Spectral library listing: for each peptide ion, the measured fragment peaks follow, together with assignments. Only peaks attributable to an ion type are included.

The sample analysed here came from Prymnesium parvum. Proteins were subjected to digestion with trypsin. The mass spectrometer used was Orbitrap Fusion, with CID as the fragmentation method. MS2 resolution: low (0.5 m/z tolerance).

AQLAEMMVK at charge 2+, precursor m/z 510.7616
147.18 2 y1
183.14 16 b2-NH3
200.09 56 b2
228.19 2 y2-H2O
246.23 5 y2
313.21 28 b3
367.22 2 b4-NH3
377.28 4 y3
384.24 7 b4
385.12 2 b4 13C
475.27 4 y8²⁺
496.19 2 b5-NH3
501.77 10 precursor-H2O²⁺
637.32 14 y5
638.29 4 y5 13C
708.43 57 y6
709.39 18 y6 13C
775.45 15 b7
776.41 2 b7 13C
821.48 100 y7
822.46 50 y7 13C
874.47 8 b8
875.44 4 b8 13C
P(correct): 99%

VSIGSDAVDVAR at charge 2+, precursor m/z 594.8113
187.17 6 b2
246.20 13 y2
282.18 25 b3-H2O
300.20 3 b3
345.23 14 y3
357.25 10 b4
373.20 4 y7²⁺
426.25 6 b5-H2O
444.23 7 b5
460.30 46 y4
461.26 7 y4 13C
492.77 11 y10-H2O²⁺
501.80 100 y10²⁺
545.33 18 y11²⁺
559.37 43 y5
560.31 11 y5 13C
585.79 53 precursor-H2O²⁺
612.32 12 b7-H2O
613.23 3 b7-H2O 13C
630.37 34 y6
631.34 9 y6 13C
711.36 13 b8-H2O
712.33 5 b8-H2O 13C
729.35 8 b8
730.19 3 b8 13C
745.40 28 y7
746.38 9 y7 13C
826.42 3 b9-H2O
832.52 31 y8
833.43 12 y8 13C
844.34 6 b9
871.45 6 y9-H2O
889.45 87 y9
890.49 37 y9 13C
925.47 4 b10-H2O
943.45 5 b10
944.44 3 b10 13C
1002.54 20 y10
1003.53 9 y10 13C
1014.67 3 b11
P(correct): 99%